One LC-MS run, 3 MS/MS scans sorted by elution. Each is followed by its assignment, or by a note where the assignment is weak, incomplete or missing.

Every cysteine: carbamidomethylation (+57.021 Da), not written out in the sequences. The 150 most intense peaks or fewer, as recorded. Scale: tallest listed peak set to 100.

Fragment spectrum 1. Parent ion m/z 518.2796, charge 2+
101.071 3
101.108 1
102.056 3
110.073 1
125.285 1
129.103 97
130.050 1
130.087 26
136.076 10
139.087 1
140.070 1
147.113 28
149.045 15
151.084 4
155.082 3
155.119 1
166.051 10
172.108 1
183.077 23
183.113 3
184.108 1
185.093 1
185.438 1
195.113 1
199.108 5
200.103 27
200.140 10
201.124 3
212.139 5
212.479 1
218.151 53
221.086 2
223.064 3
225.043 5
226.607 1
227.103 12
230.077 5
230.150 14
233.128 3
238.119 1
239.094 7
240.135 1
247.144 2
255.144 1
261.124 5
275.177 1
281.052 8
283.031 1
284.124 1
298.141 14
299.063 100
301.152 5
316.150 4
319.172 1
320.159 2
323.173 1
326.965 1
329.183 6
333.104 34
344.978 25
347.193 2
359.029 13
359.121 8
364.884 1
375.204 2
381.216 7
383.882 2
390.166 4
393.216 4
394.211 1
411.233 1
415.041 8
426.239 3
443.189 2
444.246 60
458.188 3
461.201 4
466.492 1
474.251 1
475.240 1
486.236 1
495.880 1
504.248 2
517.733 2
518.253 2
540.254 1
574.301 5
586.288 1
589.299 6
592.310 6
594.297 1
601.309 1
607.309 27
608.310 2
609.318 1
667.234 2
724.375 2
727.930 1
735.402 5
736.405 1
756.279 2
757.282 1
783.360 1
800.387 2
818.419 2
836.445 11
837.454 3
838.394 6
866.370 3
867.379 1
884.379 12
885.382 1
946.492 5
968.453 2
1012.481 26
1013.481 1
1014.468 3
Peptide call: no confident match
Observed mass: 1034.545 Da

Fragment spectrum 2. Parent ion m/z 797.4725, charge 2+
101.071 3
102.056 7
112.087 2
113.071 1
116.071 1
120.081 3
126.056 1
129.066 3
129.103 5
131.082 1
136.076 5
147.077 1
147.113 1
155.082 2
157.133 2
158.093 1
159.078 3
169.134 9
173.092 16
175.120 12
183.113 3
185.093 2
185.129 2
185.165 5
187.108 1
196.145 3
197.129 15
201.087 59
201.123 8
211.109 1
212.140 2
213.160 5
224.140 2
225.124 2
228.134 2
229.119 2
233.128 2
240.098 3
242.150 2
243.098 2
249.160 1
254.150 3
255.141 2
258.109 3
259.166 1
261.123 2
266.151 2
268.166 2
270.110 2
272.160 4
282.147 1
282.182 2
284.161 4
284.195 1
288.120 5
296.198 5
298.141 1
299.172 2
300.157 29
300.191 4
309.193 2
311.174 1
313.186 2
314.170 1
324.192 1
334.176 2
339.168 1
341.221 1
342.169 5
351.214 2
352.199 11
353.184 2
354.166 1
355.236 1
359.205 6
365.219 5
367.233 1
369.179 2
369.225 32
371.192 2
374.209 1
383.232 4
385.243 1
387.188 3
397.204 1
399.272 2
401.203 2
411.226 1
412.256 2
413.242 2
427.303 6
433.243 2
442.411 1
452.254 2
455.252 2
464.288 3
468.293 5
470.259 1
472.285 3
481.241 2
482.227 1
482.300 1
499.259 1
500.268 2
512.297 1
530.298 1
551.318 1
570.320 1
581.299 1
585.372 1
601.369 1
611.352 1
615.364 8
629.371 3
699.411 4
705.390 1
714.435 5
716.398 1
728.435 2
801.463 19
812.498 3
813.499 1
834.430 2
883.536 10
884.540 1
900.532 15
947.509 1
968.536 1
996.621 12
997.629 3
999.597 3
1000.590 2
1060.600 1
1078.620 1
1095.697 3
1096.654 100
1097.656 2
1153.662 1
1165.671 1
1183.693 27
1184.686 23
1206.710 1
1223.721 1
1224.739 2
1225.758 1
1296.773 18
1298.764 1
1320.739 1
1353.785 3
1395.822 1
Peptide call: no reliable match
Observed mass: 1592.930 Da

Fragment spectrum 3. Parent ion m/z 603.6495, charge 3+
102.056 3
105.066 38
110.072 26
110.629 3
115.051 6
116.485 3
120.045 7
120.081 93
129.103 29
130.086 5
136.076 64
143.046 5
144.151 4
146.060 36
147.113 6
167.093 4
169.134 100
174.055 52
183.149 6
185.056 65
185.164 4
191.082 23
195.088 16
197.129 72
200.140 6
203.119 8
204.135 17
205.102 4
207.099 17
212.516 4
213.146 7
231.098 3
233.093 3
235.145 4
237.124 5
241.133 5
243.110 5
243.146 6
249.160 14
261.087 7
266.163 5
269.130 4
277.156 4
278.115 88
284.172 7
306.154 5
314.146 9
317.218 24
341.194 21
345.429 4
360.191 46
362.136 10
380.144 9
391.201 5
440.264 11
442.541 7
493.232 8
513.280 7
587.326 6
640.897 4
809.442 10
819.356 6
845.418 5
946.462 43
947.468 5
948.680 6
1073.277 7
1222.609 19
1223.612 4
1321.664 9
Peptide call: SW[Trp->Kynurenin]IPVYITEEFVGHK
Confidence: fairly confident, 85%
Other candidates: none
Mods: oxidation to kynurenine on W2; Error: +6.7 ppm; Bonds covered: 11 of 14; Observed mass: 1807.927 Da; Order taken from the database: S1-W2, Y6-I7
Peak annotations:
ion	m/z
y(1)	147.113
y(2)	284.172
y(3)	341.194
y(4)	440.264
y(7)	845.418
y(8)	946.462
y(11)	1321.664
b(2)	278.115
b(3)	391.201
b(5)	587.326
b(10)	1222.609
y(1)-18	129.103
y(1)-17	130.086
y(2)-18	266.163
internal-PVY	360.191
immonium E	102.056
immonium H	110.072
immonium F	120.081
immonium Y	136.076
y(8)+i	947.468
b(10)+i	1223.612

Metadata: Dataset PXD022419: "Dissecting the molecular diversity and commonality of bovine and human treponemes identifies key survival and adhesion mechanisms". Experimental condition: organism: Treponema sp. T19; material: cell pellet. The digesting enzyme was trypsin. The data come from Q Exactive.